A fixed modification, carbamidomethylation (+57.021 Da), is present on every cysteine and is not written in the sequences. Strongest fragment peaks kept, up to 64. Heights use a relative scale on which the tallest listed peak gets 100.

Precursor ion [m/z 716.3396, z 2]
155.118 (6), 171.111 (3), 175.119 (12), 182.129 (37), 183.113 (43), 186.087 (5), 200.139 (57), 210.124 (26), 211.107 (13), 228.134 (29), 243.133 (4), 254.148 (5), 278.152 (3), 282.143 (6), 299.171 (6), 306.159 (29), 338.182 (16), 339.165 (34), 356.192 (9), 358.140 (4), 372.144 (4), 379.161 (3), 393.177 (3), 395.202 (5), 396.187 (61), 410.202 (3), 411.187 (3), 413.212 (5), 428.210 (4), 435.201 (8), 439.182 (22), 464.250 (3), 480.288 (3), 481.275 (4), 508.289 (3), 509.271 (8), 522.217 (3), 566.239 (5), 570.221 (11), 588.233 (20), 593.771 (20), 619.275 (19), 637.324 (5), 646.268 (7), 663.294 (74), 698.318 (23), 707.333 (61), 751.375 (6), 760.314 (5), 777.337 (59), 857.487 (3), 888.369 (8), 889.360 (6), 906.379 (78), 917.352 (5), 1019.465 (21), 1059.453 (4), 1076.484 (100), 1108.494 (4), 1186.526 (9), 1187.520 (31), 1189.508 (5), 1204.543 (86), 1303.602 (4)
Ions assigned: y1 175.119 | y2 306.159 | y3 435.201 | y4 566.239 | y5 663.294 | y6 777.337 | y7 906.379 | y8 1019.465 | y9 1076.484 | y10 1204.543 | y11 1303.602 | b2 228.134 | b3 356.192 | b4 413.212 | y5-17 646.268 | y6-17 760.314 | y7-18 888.369 | y7-17 889.360 | y9-17 1059.453 | y10-18 1186.526 | y10-17 1187.520 | y10-18^2 593.771 | b2-18 210.124 | b2-17 211.107 | b3-18 338.182 | b3-17 339.165 | b4-18 395.202 | b4-17 396.187 | b5-18 508.289 | b5-17 509.271 | b6-18 637.324 | b7-18 751.375 | a2 200.139 | prec-18^2 707.333 | GL internal 171.111 | QG internal 186.087 | LE internal 243.133 | QGL internal 299.171 | PME internal 358.140 | QGLE internal 428.210
Likeliest peptide: QVQGLENPMEMR
Assignment confidence: 0.99
Alternative assignments: none
Modifications: none
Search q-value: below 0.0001
Organism: Aquifex aeolicus
Residues the ladder does not order: none

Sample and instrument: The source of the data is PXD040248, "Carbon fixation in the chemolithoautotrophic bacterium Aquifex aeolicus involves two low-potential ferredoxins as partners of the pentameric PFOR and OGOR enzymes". The sample comes from Aquifex aeolicus. Sample conditions: strain: VF5; material: cells; medium: SME mineral medium with thiosulfate under H2/CO2; time: late exponential phase; extract: total protein extract (5% SDS), S-Trap digestion. Digested with trypsin. The instrument was Q Exactive, and the fragmentation method was HCD.